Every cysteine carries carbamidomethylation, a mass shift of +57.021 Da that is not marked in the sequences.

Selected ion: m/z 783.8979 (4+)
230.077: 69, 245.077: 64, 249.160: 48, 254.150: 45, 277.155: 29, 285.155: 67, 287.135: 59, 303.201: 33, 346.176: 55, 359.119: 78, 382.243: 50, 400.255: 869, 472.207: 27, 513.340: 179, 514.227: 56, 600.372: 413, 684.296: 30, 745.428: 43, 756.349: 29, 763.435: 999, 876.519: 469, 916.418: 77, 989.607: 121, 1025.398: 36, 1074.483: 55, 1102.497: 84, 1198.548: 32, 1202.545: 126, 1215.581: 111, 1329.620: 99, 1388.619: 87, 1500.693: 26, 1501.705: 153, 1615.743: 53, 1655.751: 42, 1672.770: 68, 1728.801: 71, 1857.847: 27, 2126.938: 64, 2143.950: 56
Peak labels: {"ND internal": 230.077, "ED internal": 245.077, "LY-CO internal": 249.160, "PVG internal": 254.150, "LY internal": 277.155, "ING internal": 285.155, "b3": 287.135, "y3": 303.201, "NDE internal": 359.119, "y4-H2O": 382.243, "y4": 400.255, "LNDE internal": 472.207, "y5": 513.340, "y6": 600.372, "b7": 684.296, "y7-H2O": 745.428, "y7": 763.435, "y8": 876.519, "y9": 989.607, "b10": 1074.483, "b11": 1202.545, "b12": 1388.619, "b13": 1501.705, "b14": 1615.743, "b15-NH3": 1655.751, "b15": 1672.770, "b19-NH3": 2126.938, "b19": 2143.950}
Matches:
- TANPNGEDKFQWINGLNDELLYSLPVGK: 99%
Modifications: none
Chemical formula: C141H214N36O45
Mass error: +2.0 ppm
Share of listed intensity explained: 86%
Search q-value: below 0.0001
Protein match: FAD-binding domain-containing protein (SMACR_07304, A0A8S8ZJW4)
Protein positions: 97-124
Species: Sordaria macrospora

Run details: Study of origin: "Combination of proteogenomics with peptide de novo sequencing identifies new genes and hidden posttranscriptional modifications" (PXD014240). The sample was taken from Sordaria macrospora. The sample: strain: R19027 (wild type); genotype: wild type; genome: PRJNA391581; material: mycelium; time: 7 days; medium: BMM liquid medium; method: trypsin digestion, pH 8. Proteolysis was carried out with trypsin.